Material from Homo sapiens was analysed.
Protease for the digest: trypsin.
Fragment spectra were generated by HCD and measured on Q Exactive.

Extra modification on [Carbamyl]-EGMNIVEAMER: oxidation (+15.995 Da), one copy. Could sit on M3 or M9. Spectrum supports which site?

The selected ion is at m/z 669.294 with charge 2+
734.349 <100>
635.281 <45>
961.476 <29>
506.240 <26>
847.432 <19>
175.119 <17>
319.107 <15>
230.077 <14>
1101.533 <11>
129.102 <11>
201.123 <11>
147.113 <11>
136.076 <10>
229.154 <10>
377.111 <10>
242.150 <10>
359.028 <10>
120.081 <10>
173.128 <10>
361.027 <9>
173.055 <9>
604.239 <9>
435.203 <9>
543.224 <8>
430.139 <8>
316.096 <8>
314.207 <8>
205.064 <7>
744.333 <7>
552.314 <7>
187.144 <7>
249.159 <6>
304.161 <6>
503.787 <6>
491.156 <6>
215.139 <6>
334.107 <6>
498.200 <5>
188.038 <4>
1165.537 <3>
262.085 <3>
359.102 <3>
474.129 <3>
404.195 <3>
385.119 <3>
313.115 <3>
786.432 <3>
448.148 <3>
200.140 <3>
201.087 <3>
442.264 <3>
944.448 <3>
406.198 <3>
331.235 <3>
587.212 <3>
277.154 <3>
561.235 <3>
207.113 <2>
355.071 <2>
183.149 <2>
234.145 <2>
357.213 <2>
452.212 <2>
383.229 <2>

Agreement with y(5) at 635.281, y(6) at 734.349 and y(8) at 961.476 is found for M3 but not for M9. Result: site M3, [Carbamyl]-EGM[Oxidation]NIVEAMER.

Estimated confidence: good, 90%
Matched peaks:
| m/z | ion |
|---|---|
| 175.119 | y(1) |
| 304.161 | y(2) |
| 435.203 | y(3) |
| 506.240 | y(4) |
| 635.281 | y(5) |
| 734.349 | y(6) |
| 847.432 | y(7) |
| 961.476 | y(8) |
| 1165.537 | y(10) |
| 173.055 | b(1) |
| 230.077 | b(2) |
| 377.111 | b(3) |
| 491.156 | b(4) |
| 604.239 | b(5) |
| 944.448 | y(8)-NH3 |
| 1101.533 | y(10)-CH4SO |
| 313.115 | b(3)-CH4SO |
| 359.102 | b(3)-H2O |
| 474.129 | b(4)-NH3 |
| 587.212 | b(5)-NH3 |
| 201.087 | internal EA |
| 205.064 | internal GM[Oxidation] |
| 262.085 | internal M[Oxidation]N |
| 319.107 | internal GM[Oxidation]N |